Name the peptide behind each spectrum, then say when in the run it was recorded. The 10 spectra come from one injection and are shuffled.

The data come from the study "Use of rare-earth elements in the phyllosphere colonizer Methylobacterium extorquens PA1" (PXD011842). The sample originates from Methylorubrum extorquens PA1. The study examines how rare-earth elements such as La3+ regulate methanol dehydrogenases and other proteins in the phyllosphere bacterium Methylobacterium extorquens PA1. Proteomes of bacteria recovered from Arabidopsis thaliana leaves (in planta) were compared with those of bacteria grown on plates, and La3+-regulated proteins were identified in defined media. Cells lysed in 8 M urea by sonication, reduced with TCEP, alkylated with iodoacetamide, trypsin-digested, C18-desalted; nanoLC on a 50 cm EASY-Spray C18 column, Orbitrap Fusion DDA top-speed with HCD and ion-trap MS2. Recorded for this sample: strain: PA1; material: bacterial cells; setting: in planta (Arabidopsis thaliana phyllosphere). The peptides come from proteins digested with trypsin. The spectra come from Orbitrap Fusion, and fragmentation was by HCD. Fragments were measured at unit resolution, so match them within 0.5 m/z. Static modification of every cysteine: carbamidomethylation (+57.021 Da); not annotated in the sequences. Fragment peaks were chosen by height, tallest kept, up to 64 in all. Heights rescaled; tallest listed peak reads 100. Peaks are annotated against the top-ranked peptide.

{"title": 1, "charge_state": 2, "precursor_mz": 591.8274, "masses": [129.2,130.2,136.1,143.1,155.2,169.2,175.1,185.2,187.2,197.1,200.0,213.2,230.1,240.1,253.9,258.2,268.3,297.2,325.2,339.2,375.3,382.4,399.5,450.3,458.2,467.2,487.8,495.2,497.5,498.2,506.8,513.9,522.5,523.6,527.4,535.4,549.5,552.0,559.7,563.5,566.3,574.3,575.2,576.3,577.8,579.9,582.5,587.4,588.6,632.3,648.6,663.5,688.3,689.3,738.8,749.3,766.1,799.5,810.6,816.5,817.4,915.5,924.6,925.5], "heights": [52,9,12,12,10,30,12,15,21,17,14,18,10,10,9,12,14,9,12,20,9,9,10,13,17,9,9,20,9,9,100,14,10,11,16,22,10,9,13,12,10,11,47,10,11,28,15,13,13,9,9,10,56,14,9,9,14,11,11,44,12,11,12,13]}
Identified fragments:
- 175.1: y1 +R
- 375.3: y3 +AE
- 575.2: y5 +EA
- 688.3: y6 +I
- 816.5: y7 +Q
- 915.5: y8 +V
- 458.2: y8++
- 506.8: y9++ +P
- 535.4: y10++ +G
- 268.3: b3 +LGP
- 495.2: b5 +VQ
- 143.1: a2
- 240.1: a3
- 339.2: a4
- 576.3: y5 M+1
- 689.3: y6 M+1
- 817.4: y7 M+1
Interpretation: LGPVQIEAAER
Est. probability: 99%
Eluted at 46.3 min

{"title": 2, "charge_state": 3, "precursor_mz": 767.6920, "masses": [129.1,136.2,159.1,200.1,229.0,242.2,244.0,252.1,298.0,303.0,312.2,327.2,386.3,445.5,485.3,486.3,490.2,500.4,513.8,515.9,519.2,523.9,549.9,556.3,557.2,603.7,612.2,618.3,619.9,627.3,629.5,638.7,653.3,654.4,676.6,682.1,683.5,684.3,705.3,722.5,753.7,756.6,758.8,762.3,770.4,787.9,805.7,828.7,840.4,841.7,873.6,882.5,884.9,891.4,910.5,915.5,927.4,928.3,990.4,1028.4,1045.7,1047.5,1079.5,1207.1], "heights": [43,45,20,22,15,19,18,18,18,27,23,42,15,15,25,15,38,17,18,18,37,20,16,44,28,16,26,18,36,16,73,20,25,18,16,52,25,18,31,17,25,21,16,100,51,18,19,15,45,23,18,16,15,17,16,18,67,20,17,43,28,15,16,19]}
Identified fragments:
- 303.0: y2 +QR
- 519.2: y4 +SE
- 682.1: y5 +Y
- 840.4: y7 +AS
- 927.4: y8 +S
- 1028.4: y9 +T
- 873.6: y15++
- 200.1: b2 +AK
- 386.3: b3 +W
- 556.3: b5 +GL
- 653.3: b6 +P
- 327.2: b6++
- 882.5: b8 +ND
- 619.9: y11-H2O++
- 722.5: b13-H2O++
- 136.2: immonium Y
- 159.1: immonium W
- 928.3: y8 M+1
Interpretation: AKWGLPNDYPMTSASYSEQR
Est. probability: 99%
Eluted at 58.5 min

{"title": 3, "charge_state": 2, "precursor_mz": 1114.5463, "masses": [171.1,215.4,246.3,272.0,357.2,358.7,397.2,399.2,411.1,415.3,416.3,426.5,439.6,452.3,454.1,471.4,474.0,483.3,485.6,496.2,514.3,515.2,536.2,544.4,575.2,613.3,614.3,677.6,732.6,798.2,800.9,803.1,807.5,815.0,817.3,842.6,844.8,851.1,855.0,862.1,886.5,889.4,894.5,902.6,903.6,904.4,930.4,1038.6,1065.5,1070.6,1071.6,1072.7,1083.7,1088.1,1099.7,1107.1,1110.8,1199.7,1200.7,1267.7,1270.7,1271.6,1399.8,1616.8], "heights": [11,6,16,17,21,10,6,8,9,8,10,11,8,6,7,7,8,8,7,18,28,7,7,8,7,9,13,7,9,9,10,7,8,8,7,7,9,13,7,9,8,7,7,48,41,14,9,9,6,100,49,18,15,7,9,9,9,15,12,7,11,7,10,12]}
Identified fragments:
- 246.3: y2 +RA
- 677.6: y6
- 902.6: y9 +PGA
- 1070.6: y11 +PA
- 1199.7: y12 +E
- 1270.7: y13 +A
- 1399.8: y14 +E
- 514.3: b5
- 613.3: b6 +V
- 496.2: b5-H2O
- 357.2: a4
- 515.2: b5 M+1
- 1071.6: y11 M+1
- 1200.7: y12 M+1
- 1271.6: y13 M+1
Interpretation: VDGIEVSEEAEPAPGAGFNIRA
Est. probability: 99%
Eluted at 72.9 min

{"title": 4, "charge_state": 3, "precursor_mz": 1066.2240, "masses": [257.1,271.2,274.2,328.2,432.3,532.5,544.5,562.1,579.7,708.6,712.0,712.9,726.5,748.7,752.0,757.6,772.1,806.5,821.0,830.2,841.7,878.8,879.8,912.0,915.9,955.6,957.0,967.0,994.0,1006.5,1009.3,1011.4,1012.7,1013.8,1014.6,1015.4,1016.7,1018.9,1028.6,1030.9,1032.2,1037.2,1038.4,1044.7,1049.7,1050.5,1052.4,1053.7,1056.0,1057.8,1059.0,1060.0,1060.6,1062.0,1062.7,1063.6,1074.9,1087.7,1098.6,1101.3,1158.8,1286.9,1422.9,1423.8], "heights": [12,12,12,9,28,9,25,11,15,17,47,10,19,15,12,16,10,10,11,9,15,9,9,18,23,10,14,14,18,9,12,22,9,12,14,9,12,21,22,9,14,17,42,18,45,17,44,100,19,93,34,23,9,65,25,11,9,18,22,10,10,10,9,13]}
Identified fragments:
- 274.2: y2 +VR
- 432.3: y4 +GT
- 726.5: y6 +FF
- 1098.6: y10
- 1422.9: y14
- 712.0: y14++
- 1028.6: y29+++
- 271.2: b2 +NR
- 806.5: b7
- 1016.7: b9 +PL
- 1087.7: b10 +A
- 544.5: b10++
- 1158.8: b11 +A
- 1286.9: b12 +Q
- 757.6: b14++ +QV
- 1060.6: parent-H2O+++
Interpretation: NRFLSTSPLAAQQVFNPGGLSGLDFFGTVR
Est. probability: 99%
Eluted at 101.9 min

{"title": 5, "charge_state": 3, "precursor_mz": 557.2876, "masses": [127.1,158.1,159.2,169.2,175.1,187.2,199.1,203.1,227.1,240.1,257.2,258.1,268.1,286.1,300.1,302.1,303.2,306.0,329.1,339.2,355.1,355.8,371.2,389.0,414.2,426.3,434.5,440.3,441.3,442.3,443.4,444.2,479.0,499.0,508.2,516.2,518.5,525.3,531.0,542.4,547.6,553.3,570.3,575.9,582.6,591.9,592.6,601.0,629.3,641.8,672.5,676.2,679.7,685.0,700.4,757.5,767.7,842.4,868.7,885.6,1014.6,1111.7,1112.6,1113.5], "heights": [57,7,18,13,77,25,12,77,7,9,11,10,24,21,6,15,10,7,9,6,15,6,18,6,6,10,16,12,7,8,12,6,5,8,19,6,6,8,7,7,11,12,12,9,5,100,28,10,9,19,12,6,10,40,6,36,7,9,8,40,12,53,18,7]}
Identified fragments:
- 303.2: y2 +QR
- 440.3: y3 +H
- 553.3: y4 +I
- 700.4: y5 +F
- 757.5: y6 +G
- 885.6: y7 +Q
- 443.4: y7++
- 1014.6: y8 +E
- 508.2: y8++
- 1111.7: y9 +P
- 591.9: y10++ +A
- 641.8: y11++ +V
- 685.0: y12++ +S
- 203.1: b2 +AM
- 302.1: b3 +V
- 329.1: b7++
- 158.1: y1-NH3
- 286.1: y2-NH3
- 175.1: y1 or a2
- 371.2: b4-H2O or y9+++
- 1112.6: y9 M+1
Interpretation: AMVSVAPEQGFIHQR
Est. probability: 99%
Eluted at 48.1 min

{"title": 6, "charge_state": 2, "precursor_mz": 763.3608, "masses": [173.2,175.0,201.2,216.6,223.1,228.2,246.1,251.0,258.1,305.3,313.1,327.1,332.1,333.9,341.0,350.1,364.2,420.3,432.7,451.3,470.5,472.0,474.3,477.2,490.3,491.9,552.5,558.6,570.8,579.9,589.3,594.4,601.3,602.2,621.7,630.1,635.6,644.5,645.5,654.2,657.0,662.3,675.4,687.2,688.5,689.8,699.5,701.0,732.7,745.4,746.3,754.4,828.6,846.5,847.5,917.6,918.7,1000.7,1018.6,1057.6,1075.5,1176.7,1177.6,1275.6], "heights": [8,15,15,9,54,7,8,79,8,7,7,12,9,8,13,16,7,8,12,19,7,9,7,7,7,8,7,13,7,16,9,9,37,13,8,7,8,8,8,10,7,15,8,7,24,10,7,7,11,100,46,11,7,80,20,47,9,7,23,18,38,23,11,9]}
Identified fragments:
- 175.0: y1 +R
- 246.1: y2 +A
- 601.3: y5 +PEE
- 688.5: y6 +S
- 745.4: y7 +G
- 846.5: y8 +T
- 917.6: y9 +A
- 1018.6: y10 +T
- 1075.5: y11 +G
- 1176.7: y12 +T
- 1275.6: y13 +V
- 251.0: b2 +SY
- 350.1: b3 +V
- 451.3: b4 +T
- 228.2: y2-H2O
- 364.2: y7-H2O++
- 1000.7: y10-H2O
- 1057.6: y11-H2O
- 332.1: b3-H2O
- 490.3: b5-H2O
- 662.3: b7-H2O
- 223.1: a2
- 754.4: parent-H2O++
- 602.2: y5 M+1
- 746.3: y7 M+1
- 847.5: y8 M+1
- 918.7: y9 M+1
- 1177.6: y12 M+1
Interpretation: SYVTGTATGSPEEAR
Est. probability: 99%
Eluted at 29.0 min

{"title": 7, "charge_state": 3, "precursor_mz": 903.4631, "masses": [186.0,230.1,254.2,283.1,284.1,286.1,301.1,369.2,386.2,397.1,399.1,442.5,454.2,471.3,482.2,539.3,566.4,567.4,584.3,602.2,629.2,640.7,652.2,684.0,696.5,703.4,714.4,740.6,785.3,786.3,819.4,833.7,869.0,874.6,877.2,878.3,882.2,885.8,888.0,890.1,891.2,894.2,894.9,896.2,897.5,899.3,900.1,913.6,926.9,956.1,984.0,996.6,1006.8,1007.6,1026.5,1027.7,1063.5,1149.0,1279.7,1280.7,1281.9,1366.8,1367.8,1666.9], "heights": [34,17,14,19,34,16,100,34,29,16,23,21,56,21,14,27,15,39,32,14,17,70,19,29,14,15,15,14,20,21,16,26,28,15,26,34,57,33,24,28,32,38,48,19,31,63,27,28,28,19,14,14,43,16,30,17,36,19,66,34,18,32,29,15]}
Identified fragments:
- 284.1: y2 +HK
- 399.1: y3 +D
- 714.4: y6 +ESV
- 785.3: y7 +A
- 913.6: y8 +Q
- 1026.5: y9 +I
- 1279.7: y12 +PGV
- 640.7: y12++
- 1366.8: y13 +S
- 684.0: y13++
- 740.6: y14++ +L
- 833.7: y15++ +W
- 926.9: y17++ +SV
- 1006.8: y18++ +C
- 186.0: b2 +AN
- 301.1: b3 +D
- 471.3: b5 +LG
- 584.3: b6 +I
- 283.1: b3-H2O
- 397.1: b4-NH3
- 454.2: b5-NH3
- 566.4: b6-H2O
- 386.2: a4
- 897.5: parent-H2O+++
- 1280.7: y12 M+1
- 1367.8: y13 M+1
Interpretation: ANDLGIICSVWLSPGVIQAESVDHK
Est. probability: 99%
Eluted at 94.4 min

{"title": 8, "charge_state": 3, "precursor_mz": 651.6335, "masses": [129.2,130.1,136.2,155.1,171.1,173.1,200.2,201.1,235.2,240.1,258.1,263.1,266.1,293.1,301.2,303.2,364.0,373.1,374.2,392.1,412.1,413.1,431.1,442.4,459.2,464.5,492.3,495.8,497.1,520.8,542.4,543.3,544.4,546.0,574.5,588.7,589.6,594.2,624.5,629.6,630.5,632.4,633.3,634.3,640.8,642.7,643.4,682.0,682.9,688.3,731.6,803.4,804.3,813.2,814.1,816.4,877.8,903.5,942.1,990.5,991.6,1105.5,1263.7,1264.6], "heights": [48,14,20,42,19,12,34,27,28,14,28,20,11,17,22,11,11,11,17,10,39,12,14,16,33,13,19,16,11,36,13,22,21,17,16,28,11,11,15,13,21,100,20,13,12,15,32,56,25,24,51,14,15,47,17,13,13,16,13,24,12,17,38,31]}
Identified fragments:
- 412.1: y3 +HQK
- 543.3: y4 +M
- 816.4: y6 +CL
- 903.5: y7 +S
- 990.5: y8 +S
- 495.8: y8++
- 1105.5: y9 +D
- 588.7: y10++ +A
- 1263.7: y11 +S
- 632.4: y11++
- 682.0: y12++ +V
- 731.6: y13++ +V
- 813.2: y14++ +Y
- 877.8: y15++ +E
- 200.2: b3 +AGA
- 492.3: b5 +EY
- 301.2: a4
- 129.2: b2 or y1-H2O
- 136.2: immonium Y
- 413.1: y3 M+1
- 991.6: y8 M+1
- 1264.6: y11 M+1
Interpretation: AGAEYVVSADSSCLMHQK
Est. probability: 99%
Eluted at 46.3 min

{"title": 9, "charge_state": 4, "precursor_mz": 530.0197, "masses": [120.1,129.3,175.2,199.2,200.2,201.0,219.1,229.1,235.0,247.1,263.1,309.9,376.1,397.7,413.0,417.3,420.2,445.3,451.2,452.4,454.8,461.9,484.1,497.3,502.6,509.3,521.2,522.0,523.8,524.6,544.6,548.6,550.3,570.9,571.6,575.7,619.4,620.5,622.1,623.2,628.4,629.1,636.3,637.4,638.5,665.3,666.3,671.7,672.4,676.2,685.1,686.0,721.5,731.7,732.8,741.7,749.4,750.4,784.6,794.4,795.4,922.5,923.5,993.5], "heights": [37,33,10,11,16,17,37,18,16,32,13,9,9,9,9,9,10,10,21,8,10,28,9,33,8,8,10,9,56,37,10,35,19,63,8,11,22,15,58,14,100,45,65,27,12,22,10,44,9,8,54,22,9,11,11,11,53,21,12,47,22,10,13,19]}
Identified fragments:
- 175.2: y1 +R
- 451.2: y3 +FE
- 550.3: y4 +V
- 665.3: y5 +D
- 794.4: y6 +E
- 397.7: y6++
- 922.5: y7 +K
- 461.9: y7++
- 993.5: y8 +A
- 497.3: y8++
- 570.9: y9++ +F
- 628.4: y10++ +D
- 685.1: y11++ +I
- 741.7: y12++ +I
- 420.2: b4
- 636.3: b6 +TD
- 749.4: b7 +I
- 784.6: b14++
- 120.1: immonium F
- 452.4: y3 M+1
- 637.4: b6 M+1
- 666.3: y5 M+1
- 750.4: b7 M+1
- 795.4: y6 M+1
Interpretation: KYGATDIIDFAKEDVFER
Est. probability: 99%
Eluted at 73.6 min

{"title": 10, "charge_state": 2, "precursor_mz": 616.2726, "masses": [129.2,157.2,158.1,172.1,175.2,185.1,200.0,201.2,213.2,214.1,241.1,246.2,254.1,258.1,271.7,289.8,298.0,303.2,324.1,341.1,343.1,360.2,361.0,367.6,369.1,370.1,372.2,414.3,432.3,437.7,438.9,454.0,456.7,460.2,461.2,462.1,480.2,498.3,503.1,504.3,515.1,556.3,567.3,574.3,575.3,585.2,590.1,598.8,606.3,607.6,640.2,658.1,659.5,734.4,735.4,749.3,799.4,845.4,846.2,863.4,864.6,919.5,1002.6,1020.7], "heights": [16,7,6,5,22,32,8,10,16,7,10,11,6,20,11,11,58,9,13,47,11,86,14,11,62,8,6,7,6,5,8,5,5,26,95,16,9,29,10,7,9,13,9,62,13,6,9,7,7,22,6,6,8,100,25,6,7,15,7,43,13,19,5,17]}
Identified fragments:
- 175.2: y1 +R
- 246.2: y2 +A
- 303.2: y3 +G
- 360.2: y4 +G
- 461.2: y5 +T
- 574.3: y6 +L
- 734.4: y7 +C
- 863.4: y8 +E
- 432.3: y8++
- 241.1: b2 +(pyro)-QE
- 298.0: b3 +G
- 369.1: b4 +A
- 498.3: b5 +E
- 658.1: b6 +C
- 157.2: y1-H2O
- 343.1: y4-NH3
- 845.4: y8-H2O
- 480.2: b5-H2O
- 640.2: b6-H2O
- 213.2: a2
- 341.1: a4
- 607.6: parent-H2O++
- 361.0: y4 M+1
- 370.1: b4 M+1
- 462.1: y5 M+1
- 575.3: y6 M+1
- 735.4: y7 M+1
- 864.6: y8 M+1
Interpretation: (pyro)-QEGAECLTGGAR
Est. probability: 99%
Eluted at 43.0 min